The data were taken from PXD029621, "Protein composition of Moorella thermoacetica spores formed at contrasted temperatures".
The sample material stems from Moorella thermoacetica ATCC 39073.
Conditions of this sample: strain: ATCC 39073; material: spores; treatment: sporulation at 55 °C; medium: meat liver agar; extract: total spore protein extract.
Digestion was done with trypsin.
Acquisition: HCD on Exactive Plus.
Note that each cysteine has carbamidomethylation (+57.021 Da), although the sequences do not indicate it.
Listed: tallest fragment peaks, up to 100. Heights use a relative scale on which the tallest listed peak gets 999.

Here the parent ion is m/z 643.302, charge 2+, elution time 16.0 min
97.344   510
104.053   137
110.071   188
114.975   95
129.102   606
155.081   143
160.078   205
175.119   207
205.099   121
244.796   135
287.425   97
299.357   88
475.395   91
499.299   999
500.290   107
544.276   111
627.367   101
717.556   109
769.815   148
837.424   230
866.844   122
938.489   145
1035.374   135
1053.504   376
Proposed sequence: MTDTSNHPNIR (confident)
Modified residues: none | Calculated monoisotopic mass: 1284.5881 Da | Observed mass: 1284.589 Da
Peak annotations: y1 (175.119), y4 (499.299), y7 (837.424), y8 (938.489), y9 (1053.504), a2 (205.099), imm. M (104.053), imm. H (110.071)